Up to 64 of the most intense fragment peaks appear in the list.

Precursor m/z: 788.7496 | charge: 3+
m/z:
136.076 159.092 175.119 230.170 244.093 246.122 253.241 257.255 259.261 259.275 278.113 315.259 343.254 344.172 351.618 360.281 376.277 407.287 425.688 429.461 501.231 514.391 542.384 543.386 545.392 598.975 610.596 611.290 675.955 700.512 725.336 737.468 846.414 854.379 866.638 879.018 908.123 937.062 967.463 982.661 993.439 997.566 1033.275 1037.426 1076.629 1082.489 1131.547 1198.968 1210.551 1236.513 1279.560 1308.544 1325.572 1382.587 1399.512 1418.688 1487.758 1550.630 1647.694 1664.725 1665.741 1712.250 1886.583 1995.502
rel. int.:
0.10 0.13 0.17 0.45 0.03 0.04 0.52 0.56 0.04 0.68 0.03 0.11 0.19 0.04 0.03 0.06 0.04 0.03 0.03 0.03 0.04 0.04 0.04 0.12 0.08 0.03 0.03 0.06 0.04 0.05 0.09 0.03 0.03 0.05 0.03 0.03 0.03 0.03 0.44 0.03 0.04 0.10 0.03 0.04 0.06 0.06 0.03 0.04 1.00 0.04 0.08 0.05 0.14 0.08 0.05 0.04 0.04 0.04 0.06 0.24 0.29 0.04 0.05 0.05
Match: [TMT6plex]-LK[TMT6plex]PNAGN[Deamidated]GADLENYSWR, 0.99
Formula: C99[13C]8H164N26[15N]2O32
Monoisotopic mass: 2363.2276 Da
Error: -0.2 ppm
Matched intensity: 53%
Bonds covered: 11 of 16
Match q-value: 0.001
Protein match: Nuclear migration protein nudC (MGAL_10B074680, A0A8B6GXZ3)
Protein positions: 161-177
Protein's organism: Mytilus galloprovincialis
Measured neutral mass: 2363.227 Da
Order not shown by the fragments: P3-A5, G8-A9, Y14-W16
Labelled peaks: 136.076 is Y immonium; 159.092 is W immonium; 175.119 is y1; 230.170 is whole tag; 244.093 is internal EN; 278.113 is internal NY; 315.259 is a1; 343.254 is b1; 344.172 is y2-NH3; 611.290 is y4; 700.512 is b2; 725.336 is y5; 854.379 is y6; 967.463 is y7; 1082.489 is y8; 1210.551 is y10; 1308.544 is y11-NH3; 1325.572 is y11; 1382.587 is y12; 1647.694 is y15-NH3; 1664.725 is y15; 1665.741 is y15 isotope

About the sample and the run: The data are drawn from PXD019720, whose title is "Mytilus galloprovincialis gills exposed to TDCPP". Sample organism: Mytilus galloprovincialis. Recorded for this sample: run type: fraction series; material: gills; mixed conditions: control, solvent control (acetone) and TDCPP 10 µg/L at 7 and 28 days; extract: high pH reversed-phase peptide fraction; fraction: fraction 5. The peptides result from digestion with trypsin. Acquisition instrument: LTQ Orbitrap Elite.